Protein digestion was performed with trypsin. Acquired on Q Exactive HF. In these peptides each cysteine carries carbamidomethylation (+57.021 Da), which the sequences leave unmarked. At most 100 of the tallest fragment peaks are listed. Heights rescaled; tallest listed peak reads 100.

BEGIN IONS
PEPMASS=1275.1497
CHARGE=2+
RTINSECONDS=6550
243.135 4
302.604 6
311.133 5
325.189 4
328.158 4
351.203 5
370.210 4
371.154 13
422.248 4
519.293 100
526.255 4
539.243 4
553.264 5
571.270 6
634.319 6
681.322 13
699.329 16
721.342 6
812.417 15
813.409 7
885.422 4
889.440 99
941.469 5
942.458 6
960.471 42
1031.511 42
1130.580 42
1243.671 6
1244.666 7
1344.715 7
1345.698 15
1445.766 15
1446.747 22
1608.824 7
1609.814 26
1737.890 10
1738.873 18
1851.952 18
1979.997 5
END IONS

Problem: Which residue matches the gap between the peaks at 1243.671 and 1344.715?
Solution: The gap amounts to 101.044; the matching residue is threonine (T) at residue mass 101.048.

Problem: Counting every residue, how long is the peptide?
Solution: Its length is 26 residues.

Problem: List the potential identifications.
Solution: {"GALEEAGALEYTTIVAAPASDPAGFK": "very likely, 90%"}

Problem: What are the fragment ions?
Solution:
- internal LE, 243.135
- y(3), 351.203
- internal PASD, 371.154
- y(4), 422.248
- y(5), 519.293
- internal PASDPA, 539.243
- b(6)-18, 553.264
- b(6), 571.270
- y(6), 634.319
- b(8)-18, 681.322
- b(8), 699.329
- y(7), 721.342
- b(9), 812.417
- y(9), 889.440
- b(10), 941.469
- y(10)-18, 942.458
- y(10), 960.471
- y(11), 1031.511
- y(12), 1130.580
- y(13), 1243.671
- y(13) isotope, 1244.666
- y(14), 1344.715
- y(15), 1445.766
- y(16), 1608.824
- y(17), 1737.890

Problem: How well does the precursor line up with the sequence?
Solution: Theoretical m/z 1275.1421; mass error +5.9 ppm.

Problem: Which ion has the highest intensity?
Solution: The peak at m/z 519.293 belongs to y(5), i.e. the last 5 residues (PAGFK), charge 1+.